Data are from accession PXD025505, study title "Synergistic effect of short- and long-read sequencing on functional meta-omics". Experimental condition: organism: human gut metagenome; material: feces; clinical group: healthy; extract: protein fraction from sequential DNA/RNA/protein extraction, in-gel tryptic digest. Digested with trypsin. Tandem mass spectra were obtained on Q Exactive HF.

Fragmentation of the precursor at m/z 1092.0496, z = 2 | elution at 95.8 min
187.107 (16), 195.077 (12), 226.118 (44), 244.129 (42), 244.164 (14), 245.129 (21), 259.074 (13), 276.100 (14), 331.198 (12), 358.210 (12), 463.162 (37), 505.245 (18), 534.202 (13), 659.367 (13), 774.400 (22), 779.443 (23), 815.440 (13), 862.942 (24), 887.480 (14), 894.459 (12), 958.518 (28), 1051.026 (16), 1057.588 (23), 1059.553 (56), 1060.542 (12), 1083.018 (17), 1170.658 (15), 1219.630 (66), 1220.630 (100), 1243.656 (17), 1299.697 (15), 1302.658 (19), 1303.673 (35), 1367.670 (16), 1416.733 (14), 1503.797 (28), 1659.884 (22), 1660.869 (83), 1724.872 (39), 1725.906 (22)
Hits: {"QM(+15.99)FGAEGFEIVAINDLTSPK": 0.90}
Modified residues: oxidation on M2 | Calculated monoisotopic mass: 2182.0616 Da | Precursor error: +10.5 ppm | Share of listed intensity explained: 26% | Order not fixed by the main ion series: Q1-M2, F3-E6, G7-F8, N14-T17, P19-K20
Assigned peaks: 463.162 b(4)-NH3, 958.518 y(9), 1503.797 y(14), 1057.588 y(10), 774.400 y(7), 1083.018 prec-H2O++, 1299.697 y(12), 1170.658 y(11), 276.100 b(2), 887.480 y(8), 244.164 y(2), 534.202 b(5)-NH3, 259.074 b(2)-NH3, 331.198 y(3)